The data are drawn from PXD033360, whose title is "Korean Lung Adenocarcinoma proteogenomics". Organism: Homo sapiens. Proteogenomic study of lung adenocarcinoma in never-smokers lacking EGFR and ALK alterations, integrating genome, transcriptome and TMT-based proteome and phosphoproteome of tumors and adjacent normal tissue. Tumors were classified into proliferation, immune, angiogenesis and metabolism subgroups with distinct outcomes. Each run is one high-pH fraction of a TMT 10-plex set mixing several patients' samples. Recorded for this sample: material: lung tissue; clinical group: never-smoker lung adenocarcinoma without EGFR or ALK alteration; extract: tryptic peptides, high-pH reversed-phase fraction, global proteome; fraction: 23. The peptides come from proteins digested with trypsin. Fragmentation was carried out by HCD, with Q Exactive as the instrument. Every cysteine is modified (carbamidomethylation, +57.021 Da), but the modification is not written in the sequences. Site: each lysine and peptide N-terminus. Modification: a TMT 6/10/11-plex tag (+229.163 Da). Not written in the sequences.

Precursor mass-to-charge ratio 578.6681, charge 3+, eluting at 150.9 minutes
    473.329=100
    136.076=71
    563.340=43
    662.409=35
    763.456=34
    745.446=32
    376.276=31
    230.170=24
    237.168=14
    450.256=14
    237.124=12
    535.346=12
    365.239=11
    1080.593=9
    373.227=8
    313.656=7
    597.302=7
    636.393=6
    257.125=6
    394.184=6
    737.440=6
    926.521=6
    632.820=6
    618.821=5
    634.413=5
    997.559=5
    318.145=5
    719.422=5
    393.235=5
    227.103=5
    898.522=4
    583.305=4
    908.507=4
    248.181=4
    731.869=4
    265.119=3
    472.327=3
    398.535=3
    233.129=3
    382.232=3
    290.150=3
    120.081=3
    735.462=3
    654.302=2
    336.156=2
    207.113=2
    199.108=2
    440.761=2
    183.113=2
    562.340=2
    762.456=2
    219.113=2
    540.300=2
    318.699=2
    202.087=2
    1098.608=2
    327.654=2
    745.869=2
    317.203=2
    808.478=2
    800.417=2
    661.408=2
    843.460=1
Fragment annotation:
| m/z | ion |
|---|---|
| 376.276 | y_1 |
| 473.329 | y_2 |
| 237.168 | y_2^2 |
| 636.393 | y_3 |
| 318.699 | y_3^2 |
| 737.440 | y_4 |
| 808.478 | y_5 |
| 393.235 | b_1 |
| 450.256 | b_2 |
| 563.340 | b_3 |
| 662.409 | b_4 |
| 763.456 | b_5 |
| 926.521 | b_6 |
| 997.559 | b_7 |
| 1098.608 | b_8 |
| 745.446 | b_5-H2O |
| 908.507 | b_6-H2O |
| 1080.593 | b_8-H2O |
| 365.239 | a_1 |
| 535.346 | a_3 |
| 634.413 | a_4 |
| 735.462 | a_5 |
| 898.522 | a_6 |
| 237.124 | int TY-CO |
| 265.119 | int TY |
| 318.145 | int TYA-H2O |
| 336.156 | int TYA |
| 136.076 | Y immonium |
| 230.170 | intact tag |
Possible sequences: {"YGLVTYATYPK": "very high"}
Mods: only the fixed ones
Elemental formula: C78[13C]8H130N14[15N]2O21
Error: +1.1 ppm
Share of listed intensity explained: 82%
Bond coverage: 10 of 10
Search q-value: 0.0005
Protein: Complement factor B (CFB, P00751)
Residues: 309-319
Residues whose order the peaks leave open: none